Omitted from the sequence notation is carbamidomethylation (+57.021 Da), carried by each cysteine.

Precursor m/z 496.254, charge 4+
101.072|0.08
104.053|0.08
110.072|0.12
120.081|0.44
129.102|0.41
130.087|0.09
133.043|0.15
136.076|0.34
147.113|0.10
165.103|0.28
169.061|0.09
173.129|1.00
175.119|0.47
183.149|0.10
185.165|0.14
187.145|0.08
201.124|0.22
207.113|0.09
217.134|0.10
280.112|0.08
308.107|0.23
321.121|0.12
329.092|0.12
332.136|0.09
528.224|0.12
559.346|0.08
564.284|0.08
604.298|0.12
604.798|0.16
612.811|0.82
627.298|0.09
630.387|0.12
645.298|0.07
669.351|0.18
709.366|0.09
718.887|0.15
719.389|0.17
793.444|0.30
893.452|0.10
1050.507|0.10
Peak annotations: 173.129 internal-TV-CO; 612.811 y9++; 175.119 y1; 120.081 F immonium; 136.076 Y immonium; 201.124 internal-TV; 669.351 y10++; 719.389 y11++ M+1; 604.798 y9-NH3++ M+1; 718.887 y11++; 133.043 C(cam) immonium; 604.298 y9-NH3++; 528.224 b5-H2O; 329.092 b3-NH3; 627.298 b6-H2O; 169.061 b2-NH3; 709.366 y5; 564.284 y8++; 101.072 a1; 645.298 b6
Peptide: QGCTVVIPFRDEYNKR
Probability correct: 0.90
PTMs: only the fixed ones; Chemical formula: C86H136N26O26S; Calculated mass: 1980.9840 Da; Share of listed intensity explained: 64%; Observed mass: 1980.987 Da

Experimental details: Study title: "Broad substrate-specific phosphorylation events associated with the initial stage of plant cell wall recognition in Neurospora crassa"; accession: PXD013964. Species of origin: Neurospora crassa. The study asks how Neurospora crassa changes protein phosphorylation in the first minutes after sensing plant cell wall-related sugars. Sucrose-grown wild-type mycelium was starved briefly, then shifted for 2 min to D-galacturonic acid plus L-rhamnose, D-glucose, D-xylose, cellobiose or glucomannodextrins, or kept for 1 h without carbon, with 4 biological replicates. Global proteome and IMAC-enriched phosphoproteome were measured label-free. For digestion, trypsin was used. Tandem mass spectra were obtained on Q Exactive.